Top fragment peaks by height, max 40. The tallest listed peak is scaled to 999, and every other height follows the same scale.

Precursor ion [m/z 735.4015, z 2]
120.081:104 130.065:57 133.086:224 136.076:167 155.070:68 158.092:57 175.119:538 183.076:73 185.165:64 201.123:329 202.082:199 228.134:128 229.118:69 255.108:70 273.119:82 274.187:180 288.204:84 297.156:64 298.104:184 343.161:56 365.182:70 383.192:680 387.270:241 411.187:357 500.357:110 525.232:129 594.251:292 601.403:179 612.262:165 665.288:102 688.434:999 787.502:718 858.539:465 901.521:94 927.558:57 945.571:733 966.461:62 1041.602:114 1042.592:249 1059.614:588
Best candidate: (pyro)-QADINSAVSTIIVR
Confidence: 99%
Modifications: cyclisation to pyroglutamate on the N-terminus
Chemical formula: C63H108N18O22
Theoretical neutral mass: 1468.7886 Da
Backbone bonds with an ion: 12 of 13
Protein's organism: Salpingoeca rosetta
Neutral mass: 1468.788 Da
Annotated peaks:
120.081 104 ?
130.065 57 ?
133.086 224 ?
136.076 167 ?
155.070 68 ?
158.092 57 y1-17
175.119 538 y1
183.076 73 b2
185.165 64 ?
201.123 329 internal DI-28
202.082 199 internal NS
228.134 128 internal IN
229.118 69 internal DI
255.108 70 internal NSA-18
273.119 82 internal NSA
274.187 180 y2
288.204 84 ?
297.156 64 ?
298.104 184 b3
343.161 56 internal DIN
365.182 70 ?
383.192 680 a4
387.270 241 y3
411.187 357 b4
500.357 110 y4
525.232 129 b5
594.251 292 b6-18
601.403 179 y5
612.262 165 b6
665.288 102 b7-18
688.434 999 y6
787.502 718 y7
858.539 465 y8
901.521 94 ?
927.558 57 y9-18
945.571 733 y9
966.461 62 ?
1041.602 114 y10-18
1042.592 249 y10-17
1059.614 588 y10

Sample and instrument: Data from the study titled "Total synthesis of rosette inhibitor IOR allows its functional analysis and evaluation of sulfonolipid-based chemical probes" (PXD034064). Proteolysis was carried out with trypsin.